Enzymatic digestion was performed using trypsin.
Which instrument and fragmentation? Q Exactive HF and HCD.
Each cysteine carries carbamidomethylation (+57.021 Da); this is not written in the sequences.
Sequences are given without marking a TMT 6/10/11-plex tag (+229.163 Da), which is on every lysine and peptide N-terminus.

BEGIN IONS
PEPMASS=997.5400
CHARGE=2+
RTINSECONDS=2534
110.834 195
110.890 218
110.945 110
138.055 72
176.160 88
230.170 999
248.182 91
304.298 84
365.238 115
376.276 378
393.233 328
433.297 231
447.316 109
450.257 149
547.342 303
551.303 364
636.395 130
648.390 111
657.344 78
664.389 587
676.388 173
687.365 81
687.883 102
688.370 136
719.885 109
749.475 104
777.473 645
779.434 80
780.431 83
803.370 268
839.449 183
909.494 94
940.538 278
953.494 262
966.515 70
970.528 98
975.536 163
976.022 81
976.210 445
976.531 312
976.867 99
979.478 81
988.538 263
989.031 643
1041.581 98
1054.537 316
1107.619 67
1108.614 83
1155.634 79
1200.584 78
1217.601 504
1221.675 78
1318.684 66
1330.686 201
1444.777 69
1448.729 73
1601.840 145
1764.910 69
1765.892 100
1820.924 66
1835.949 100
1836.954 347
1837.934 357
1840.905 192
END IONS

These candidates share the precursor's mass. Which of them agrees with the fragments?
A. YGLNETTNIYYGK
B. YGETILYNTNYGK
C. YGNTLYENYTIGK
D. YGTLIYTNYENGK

D - YGTLIYTNYENGK. Matched b and y ions stand at 5 for A, 5 for B, 5 for C and 19 for D.

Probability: 99%
Fragment matches: {"376.276": "y1", "433.297": "y2", "547.342": "y3", "676.388": "y4", "839.449": "y5", "953.494": "y6", "1054.537": "y7", "1217.601": "y8", "1330.686": "y9", "1601.840": "y12", "393.233": "b1", "450.257": "b2", "551.303": "b3", "664.389": "b4", "777.473": "b5", "940.538": "b6", "1041.581": "b7", "1155.634": "b8", "1318.684": "b9", "1200.584": "y8-NH3", "365.238": "a1", "636.395": "a4", "749.475": "a5", "988.538": "p-H2O(2+)", "989.031": "p-NH3(2+)", "230.170": "whole tag"}